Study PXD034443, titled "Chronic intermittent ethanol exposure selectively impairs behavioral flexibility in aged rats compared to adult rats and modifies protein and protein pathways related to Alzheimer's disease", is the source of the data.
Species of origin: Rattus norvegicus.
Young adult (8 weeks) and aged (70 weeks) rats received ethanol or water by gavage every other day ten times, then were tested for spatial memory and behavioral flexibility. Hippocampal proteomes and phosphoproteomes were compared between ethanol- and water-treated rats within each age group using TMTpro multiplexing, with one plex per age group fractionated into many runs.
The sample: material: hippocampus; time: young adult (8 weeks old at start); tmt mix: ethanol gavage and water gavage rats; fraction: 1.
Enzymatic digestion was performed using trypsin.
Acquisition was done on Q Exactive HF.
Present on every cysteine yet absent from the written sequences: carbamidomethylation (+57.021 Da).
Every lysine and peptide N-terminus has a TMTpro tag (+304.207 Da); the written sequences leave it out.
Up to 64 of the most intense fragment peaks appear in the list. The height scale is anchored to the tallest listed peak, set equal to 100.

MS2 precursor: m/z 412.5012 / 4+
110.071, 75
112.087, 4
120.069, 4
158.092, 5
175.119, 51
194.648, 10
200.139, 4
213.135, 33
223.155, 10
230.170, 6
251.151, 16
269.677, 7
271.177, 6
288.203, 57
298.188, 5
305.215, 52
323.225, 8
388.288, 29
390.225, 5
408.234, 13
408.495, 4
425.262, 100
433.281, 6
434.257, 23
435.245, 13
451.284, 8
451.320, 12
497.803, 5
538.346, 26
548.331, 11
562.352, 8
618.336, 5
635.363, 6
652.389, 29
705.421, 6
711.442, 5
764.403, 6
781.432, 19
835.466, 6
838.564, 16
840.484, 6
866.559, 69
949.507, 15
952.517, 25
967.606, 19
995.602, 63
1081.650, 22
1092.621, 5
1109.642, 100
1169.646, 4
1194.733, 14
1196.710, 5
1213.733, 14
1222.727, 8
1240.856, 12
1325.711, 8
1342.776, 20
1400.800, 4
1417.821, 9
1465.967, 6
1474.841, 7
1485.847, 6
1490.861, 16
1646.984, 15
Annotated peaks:
| m/z | ion |
|---|---|
| 175.119 | y1 |
| 288.203 | y2 |
| 425.262 | y3 |
| 213.135 | y3^2 |
| 538.346 | y4 |
| 269.677 | y4^2 |
| 652.389 | y5 |
| 781.432 | y6 |
| 1213.733 | y7 |
| 434.257 | b1 |
| 866.559 | b2 |
| 995.602 | b3 |
| 1109.642 | b4 |
| 1222.727 | b5 |
| 158.092 | y1-17 |
| 271.177 | y2-17 |
| 408.234 | y3-17 |
| 635.363 | y5-17 |
| 764.403 | y6-17 |
| 1196.710 | y7-17 |
| 1092.621 | b4-17 |
| 838.564 | a2 |
| 967.606 | a3 |
| 1081.650 | a4 |
| 1194.733 | a5 |
| 1646.984 | precursor |
| 223.155 | IH-28 internal |
| 251.151 | IH internal |
| 562.352 | KE internal |
| 110.071 | imm(H) |
| 112.087 | imm(R-17) |
| 305.215 | intact tag |
Candidate sequences:
1. EKENIHLR | 0.99
Molecular formula: C60[13C]14H125N17[15N]4O20 | Calculated monoisotopic mass: 1645.9761 Da | Bonds covered: 7 of 7 | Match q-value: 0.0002 | Precursor neutral mass: 1645.976 Da | Residues the ladder does not order: none